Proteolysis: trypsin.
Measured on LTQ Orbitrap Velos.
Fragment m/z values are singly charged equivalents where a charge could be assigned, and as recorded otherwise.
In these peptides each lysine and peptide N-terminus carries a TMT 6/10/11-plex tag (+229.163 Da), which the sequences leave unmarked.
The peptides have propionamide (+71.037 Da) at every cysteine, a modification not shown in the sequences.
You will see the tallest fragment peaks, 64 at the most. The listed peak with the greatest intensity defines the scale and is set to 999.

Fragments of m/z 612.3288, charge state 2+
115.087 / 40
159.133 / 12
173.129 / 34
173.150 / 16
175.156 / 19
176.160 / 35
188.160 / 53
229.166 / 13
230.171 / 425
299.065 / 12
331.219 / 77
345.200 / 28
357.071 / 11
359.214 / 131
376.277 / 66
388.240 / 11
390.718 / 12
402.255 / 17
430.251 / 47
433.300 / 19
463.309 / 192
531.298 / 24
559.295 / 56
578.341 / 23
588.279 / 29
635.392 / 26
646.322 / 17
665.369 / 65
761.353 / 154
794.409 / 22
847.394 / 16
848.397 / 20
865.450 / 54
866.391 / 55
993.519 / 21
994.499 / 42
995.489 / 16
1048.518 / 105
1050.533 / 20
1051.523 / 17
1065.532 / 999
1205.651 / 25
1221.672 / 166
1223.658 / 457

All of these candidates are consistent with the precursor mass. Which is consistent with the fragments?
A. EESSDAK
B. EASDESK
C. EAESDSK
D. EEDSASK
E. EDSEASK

EAESDSK, choice C.

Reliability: high, 99%
Fragment assignments: 1223.658: p | 230.171: whole tag | 463.309: y2 | 761.353: b5 | 359.214: b1 | 331.219: a1 | 376.277: y1 | 665.369: y4 | 559.295: b3 | 865.450: y6 | 430.251: b2 | 531.298: a3 | 578.341: y3 | 794.409: y5 | 402.255: a2 | 646.322: b4